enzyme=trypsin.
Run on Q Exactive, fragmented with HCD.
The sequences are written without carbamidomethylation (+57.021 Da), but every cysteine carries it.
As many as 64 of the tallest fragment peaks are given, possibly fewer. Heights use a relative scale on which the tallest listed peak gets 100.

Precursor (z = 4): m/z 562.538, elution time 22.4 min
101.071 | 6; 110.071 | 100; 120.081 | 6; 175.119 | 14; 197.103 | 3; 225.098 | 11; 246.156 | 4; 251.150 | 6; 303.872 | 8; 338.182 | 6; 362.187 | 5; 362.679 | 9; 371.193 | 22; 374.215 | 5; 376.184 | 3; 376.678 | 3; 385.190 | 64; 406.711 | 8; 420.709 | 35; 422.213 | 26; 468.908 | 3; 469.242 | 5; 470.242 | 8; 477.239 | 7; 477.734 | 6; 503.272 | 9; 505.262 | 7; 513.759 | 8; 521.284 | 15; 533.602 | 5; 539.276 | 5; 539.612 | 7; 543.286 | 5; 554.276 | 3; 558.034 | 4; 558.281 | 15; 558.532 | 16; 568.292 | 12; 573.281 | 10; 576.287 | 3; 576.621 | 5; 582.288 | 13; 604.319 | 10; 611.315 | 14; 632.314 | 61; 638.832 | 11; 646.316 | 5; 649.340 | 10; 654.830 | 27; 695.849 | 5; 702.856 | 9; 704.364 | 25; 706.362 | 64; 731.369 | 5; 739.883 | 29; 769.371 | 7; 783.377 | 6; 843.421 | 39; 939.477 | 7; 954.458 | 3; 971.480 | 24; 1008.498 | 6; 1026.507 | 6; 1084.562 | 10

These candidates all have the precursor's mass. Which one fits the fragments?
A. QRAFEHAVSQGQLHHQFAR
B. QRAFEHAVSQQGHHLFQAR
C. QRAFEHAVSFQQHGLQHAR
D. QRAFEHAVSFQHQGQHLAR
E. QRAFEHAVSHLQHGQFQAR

Answer: E (QRAFEHAVSHLQHGQFQAR).

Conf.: 0.90
Other possibilities: RQAFEHAVSHLQHGQFQAR - 0.05
Labelled peaks for the leading candidate:
101.071	a1
110.071	imm H
120.081	imm F
175.119	y1
197.103	int SH-28
225.098	int SH
246.156	y2
251.150	int HL
338.182	int SHL
374.215	y3
376.184	b6-18^2+
376.678	b6-17^2+
385.190	b6^2+
420.709	b7^2+
422.213	y7^2+
468.908	b12^3+
470.242	b8^2+
477.734	y8-17^2+
503.272	b4
513.759	b9^2+
521.284	y4
533.602	b14^3+
539.276	y14^3+
539.612	y14^3+ isotope
558.034	precursor-18^4+
558.281	precursor-17^4+
558.532	precursor-17^4+ isotope
573.281	b10-18^2+
576.287	b15^3+
576.621	b15^3+ isotope
582.288	b10^2+
604.319	a5
611.315	y10^2+
632.314	b5
638.832	b11^2+
646.316	y11-17^2+
649.340	y5
654.830	y11^2+
695.849	y12-17^2+
702.856	b12^2+
704.364	y12^2+
706.362	y6
731.369	y13-17^2+
739.883	y13^2+
769.371	b6
843.421	y7
939.477	b8
954.458	y8-17
971.480	y8
1008.498	b9-18
1026.507	b9
1084.562	y9